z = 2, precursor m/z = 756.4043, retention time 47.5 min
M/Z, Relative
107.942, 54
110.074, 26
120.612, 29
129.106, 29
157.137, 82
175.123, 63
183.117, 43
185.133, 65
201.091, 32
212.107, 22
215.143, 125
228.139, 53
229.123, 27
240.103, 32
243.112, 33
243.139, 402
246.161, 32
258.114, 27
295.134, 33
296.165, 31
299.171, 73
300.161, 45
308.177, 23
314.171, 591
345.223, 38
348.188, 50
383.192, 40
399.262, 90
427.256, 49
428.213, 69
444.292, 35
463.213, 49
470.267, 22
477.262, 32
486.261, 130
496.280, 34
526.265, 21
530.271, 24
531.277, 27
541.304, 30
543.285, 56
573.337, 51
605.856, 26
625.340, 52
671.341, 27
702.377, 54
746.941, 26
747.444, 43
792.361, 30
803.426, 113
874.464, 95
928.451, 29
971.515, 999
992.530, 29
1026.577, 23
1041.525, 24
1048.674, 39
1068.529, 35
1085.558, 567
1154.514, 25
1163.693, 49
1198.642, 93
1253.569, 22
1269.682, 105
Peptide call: IEAINPATEEVVAR [99%]
Calculated monoisotopic mass: 1510.7991 Da
Error: -3.4 ppm
Matched intensity: 63%
Bond coverage: 10 of 13
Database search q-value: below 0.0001
Source protein: aldehyde dehydrogenase (NAD(+)) (Pden_3260, A1B745)
Neutral mass: 1510.794 Da
Peak identities: 296.17 is b3-H2O, 299.17 is AIN internal, 314.17 is b3, 345.22 is y3, 399.26 is a4, 427.26 is b4, 428.21 is EAIN internal, 444.29 is y4, 477.26 is y9-H2O²⁺, 486.26 is y9²⁺, 541.30 is b5, 543.29 is y10²⁺, 573.34 is y5, 702.38 is y6, 803.43 is y7, 874.46 is y8, 971.52 is y9, 1068.53 is b10, 1085.56 is y10, 1198.64 is y11, 1269.68 is y12

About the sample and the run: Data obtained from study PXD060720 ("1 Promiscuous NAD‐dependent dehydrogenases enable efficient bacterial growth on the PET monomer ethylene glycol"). Sample source (organism): Paracoccus denitrificans SD1. Digest: trypsin. These are HCD spectra acquired on Orbitrap Exploris 480.